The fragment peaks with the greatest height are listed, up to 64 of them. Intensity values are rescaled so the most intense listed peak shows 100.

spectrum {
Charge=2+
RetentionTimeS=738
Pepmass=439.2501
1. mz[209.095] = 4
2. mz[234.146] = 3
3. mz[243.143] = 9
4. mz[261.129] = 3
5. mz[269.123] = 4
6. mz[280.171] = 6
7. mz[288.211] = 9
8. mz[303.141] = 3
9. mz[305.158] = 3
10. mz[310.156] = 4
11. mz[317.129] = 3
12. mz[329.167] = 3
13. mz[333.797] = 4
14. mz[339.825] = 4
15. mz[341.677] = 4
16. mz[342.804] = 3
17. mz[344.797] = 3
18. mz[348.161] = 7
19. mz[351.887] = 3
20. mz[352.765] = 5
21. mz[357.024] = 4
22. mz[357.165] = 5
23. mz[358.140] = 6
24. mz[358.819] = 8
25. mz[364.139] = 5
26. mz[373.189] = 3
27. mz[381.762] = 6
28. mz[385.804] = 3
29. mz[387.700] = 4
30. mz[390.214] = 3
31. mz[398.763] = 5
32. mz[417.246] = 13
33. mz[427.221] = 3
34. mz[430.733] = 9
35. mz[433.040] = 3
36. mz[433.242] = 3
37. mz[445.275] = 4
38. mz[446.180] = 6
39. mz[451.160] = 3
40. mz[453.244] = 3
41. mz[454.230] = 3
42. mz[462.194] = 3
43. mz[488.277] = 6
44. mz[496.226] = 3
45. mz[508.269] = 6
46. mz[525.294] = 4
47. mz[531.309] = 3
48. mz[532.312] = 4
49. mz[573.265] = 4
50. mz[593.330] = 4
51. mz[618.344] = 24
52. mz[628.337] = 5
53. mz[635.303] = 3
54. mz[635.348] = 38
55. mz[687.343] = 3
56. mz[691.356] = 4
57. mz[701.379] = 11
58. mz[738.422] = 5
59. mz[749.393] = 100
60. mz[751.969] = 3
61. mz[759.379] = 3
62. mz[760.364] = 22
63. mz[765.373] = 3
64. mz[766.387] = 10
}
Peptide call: KNFAELR
Certainty: good
Other contenders: none
Modifications: none
Chemical formula: C39H64N12O11
Mass error: +4.4 ppm
Explained intensity: 41%
Precursor neutral mass: 876.486 Da
Residues the ladder does not order: E5-R7
Marked peaks: 417.246 y3 +ELR; 488.277 y4 +A; 635.348 y5 +F; 749.393 y6 +N; 243.143 b2 +KN; 390.214 b3 +F; 373.189 b3-17; 573.265 b5-17; 430.733 p-17^2+; 462.194 internal NFAE

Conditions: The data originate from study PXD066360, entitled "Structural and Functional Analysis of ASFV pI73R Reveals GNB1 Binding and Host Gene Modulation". The sample analysed here came from Sus scrofa domesticus. Conditions of this sample: strain: WSL (wild boar lung cell line); material: cells; genotype: overexpression of ASFV pI73R-GFP. The digestion used trypsin. Spectra were acquired on timsTOF Pro.